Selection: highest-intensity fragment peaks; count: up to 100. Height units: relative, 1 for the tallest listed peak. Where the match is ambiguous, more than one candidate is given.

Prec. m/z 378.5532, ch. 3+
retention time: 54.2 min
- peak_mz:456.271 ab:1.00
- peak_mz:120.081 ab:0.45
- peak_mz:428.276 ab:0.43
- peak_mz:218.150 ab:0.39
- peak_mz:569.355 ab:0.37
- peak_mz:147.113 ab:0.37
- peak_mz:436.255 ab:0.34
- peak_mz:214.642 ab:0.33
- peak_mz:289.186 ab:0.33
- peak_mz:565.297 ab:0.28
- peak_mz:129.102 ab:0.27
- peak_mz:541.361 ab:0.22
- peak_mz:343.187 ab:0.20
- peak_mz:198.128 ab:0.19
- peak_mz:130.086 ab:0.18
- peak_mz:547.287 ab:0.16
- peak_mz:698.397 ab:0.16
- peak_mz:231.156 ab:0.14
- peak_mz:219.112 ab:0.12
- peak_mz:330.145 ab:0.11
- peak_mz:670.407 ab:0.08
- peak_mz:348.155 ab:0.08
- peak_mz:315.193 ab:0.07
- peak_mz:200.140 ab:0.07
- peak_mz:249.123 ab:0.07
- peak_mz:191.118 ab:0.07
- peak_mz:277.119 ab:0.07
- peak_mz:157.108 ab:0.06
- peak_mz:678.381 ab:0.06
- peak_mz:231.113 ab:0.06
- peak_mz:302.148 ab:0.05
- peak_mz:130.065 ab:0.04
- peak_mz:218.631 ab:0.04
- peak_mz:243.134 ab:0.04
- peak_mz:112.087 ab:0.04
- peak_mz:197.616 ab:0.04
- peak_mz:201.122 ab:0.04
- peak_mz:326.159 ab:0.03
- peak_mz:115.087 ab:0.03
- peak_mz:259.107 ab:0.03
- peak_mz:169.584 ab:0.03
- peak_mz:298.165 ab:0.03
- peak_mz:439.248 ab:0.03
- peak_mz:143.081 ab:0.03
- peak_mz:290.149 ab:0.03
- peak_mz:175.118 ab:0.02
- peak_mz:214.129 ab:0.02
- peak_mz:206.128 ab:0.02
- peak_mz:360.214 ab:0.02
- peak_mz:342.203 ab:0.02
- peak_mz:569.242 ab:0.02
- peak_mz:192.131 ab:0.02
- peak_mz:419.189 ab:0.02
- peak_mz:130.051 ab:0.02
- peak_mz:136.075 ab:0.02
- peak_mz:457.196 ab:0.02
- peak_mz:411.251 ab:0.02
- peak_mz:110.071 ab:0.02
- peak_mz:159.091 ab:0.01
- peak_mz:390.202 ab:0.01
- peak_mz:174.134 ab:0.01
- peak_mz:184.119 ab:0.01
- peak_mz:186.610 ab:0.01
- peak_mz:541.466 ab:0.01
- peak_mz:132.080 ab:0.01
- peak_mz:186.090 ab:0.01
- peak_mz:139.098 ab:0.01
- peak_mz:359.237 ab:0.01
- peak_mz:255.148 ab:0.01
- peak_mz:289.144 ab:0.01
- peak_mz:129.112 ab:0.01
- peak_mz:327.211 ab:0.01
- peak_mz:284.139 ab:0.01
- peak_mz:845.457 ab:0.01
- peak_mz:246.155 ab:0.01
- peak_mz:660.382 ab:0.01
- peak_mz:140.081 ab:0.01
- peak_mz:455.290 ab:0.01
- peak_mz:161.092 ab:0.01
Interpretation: RWLLEFAAK
Estimated confidence: 0.99
PTMs: none | Formula: C55H84N14O12 | Calculated mass: 1132.6393 Da | Precursor mass error: -1.4 ppm | Share of listed intensity explained: 82% | Precursor neutral mass: 1132.638 Da | Order not shown by the fragments: R1-W2
Peak annotations: 456.271 is b3 | 120.081 is imm F | 428.276 is a3 | 218.150 is y2 | 569.355 is b4 | 147.113 is y1 | 436.255 is y4 | 289.186 is y3 | 565.297 is y5 | 129.102 is y1-H2O | 541.361 is a4 | 343.187 is b2 | 130.086 is y1-NH3 | 547.287 is y5-H2O | 698.397 is b5 | 219.112 is internal FA | 330.145 is internal EFA-H2O | 670.407 is a5 | 348.155 is internal EFA | 315.193 is a2 | 200.140 is y2-H2O | 249.123 is internal EF-CO | 191.118 is internal FA-CO | 277.119 is internal EF | 678.381 is y6 | 218.631 is y4++ | 243.134 is internal LE | 112.087 is imm R-NH3 | 201.122 is y2-NH3 | 326.159 is b2-NH3 | 115.087 is internal AA-CO | 259.107 is internal EF-H2O | 439.248 is b3-NH3 | 143.081 is internal AA | 290.149 is internal FAA | 419.189 is internal EFAA | 159.091 is imm W | 390.202 is internal LEF | 129.112 is a1

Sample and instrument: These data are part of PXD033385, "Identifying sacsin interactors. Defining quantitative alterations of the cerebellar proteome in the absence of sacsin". Species listed for the study: Homo sapiens and Mus musculus. The sample: strain: C57BL/6; material: cerebellum; genotype: Sacs knockout; extract: whole tissue lysate (8 M urea); method: Orbitrap Exploris 480. Protein digestion was performed with trypsin. The fragmentation method was HCD.